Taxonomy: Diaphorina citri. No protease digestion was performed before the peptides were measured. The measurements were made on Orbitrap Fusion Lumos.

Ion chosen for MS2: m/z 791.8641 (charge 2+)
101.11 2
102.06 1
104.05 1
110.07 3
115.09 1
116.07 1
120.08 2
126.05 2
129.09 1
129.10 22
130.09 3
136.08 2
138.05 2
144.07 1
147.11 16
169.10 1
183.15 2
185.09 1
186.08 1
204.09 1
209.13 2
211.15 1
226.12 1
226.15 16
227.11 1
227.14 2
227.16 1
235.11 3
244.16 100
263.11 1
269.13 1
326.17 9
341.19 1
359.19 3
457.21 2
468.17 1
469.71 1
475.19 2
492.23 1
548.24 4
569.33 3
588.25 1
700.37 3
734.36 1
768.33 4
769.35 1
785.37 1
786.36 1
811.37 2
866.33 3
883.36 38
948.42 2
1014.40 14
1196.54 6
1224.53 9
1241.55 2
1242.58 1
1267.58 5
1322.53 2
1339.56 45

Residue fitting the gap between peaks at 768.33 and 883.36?
Gap 115.03: aspartate (D), residue mass 115.03.

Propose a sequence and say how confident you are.
DFERGYDMPLDPK
Certainty: 99%

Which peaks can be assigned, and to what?
- 147.11: y_1
- 244.16: y_2
- 359.19: y_3
- 569.33: y_5
- 700.37: y_6
- 548.24: b_4
- 768.33: b_6
- 883.36: b_7
- 1014.40: b_8
- 1224.53: b_10
- 1339.56: b_11
- 129.10: y_1-18
- 130.09: y_1-17
- 226.15: y_2-18
- 227.14: y_2-17
- 866.33: b_7-17
- 1322.53: b_11-17
- 1196.54: a_10
- 326.17: PLD internal
- 457.21: DMPL internal
- 101.11: imm. K
- 102.06: imm. E
- 104.05: imm. M
- 120.08: imm. F
- 136.08: imm. Y

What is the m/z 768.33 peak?
The ion observed at m/z 768.33 is b_6. It represents the first 6 residues (DFERGY), charge 1+.

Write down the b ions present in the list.
b4, b6, b7, b8, b10 and b11.

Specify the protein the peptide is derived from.
Cardioactive peptide (LOC103520016, A0A1S3DKB5), residues 34 to 46.